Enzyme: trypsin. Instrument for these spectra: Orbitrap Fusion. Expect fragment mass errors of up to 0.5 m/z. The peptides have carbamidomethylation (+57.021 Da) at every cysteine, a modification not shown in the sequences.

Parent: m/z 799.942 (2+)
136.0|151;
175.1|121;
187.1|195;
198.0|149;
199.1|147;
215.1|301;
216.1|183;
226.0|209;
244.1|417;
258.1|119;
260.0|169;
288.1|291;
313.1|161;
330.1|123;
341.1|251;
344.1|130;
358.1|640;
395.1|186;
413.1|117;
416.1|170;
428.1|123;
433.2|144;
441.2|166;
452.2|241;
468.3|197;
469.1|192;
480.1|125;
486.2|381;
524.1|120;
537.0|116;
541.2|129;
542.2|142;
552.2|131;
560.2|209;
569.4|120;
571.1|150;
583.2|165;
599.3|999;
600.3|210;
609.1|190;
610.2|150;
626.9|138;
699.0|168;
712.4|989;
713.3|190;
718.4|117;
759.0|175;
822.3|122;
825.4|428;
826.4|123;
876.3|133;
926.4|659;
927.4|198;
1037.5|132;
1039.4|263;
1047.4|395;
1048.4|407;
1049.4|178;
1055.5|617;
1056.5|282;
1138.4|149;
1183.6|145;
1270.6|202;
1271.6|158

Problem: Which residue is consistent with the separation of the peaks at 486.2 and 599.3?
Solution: The interval measures 113.1 and matches leucine or isoleucine (L/I), residue mass 113.1.

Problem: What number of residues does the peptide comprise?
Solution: 14 residues long.

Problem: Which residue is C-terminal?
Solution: Lysine, i.e. K.

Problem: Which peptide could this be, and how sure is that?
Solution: ITNSQETLIIQNPK
Confidence: 0.99

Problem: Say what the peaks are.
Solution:
ion	m/z
a2	187.1
b2	215.1
y2-H2O	226.0
y2	244.1
y3-NH3	341.1
y3	358.1
b4	416.1
y4-H2O	468.3
y4	486.2
y5	599.3
y5 isotope	600.3
y6	712.4
y6 isotope	713.3
y7	825.4
y7 isotope	826.4
y8	926.4
y8 isotope	927.4
y9	1055.5
y9 isotope	1056.5
y10	1183.6
y11	1270.6
y11 isotope	1271.6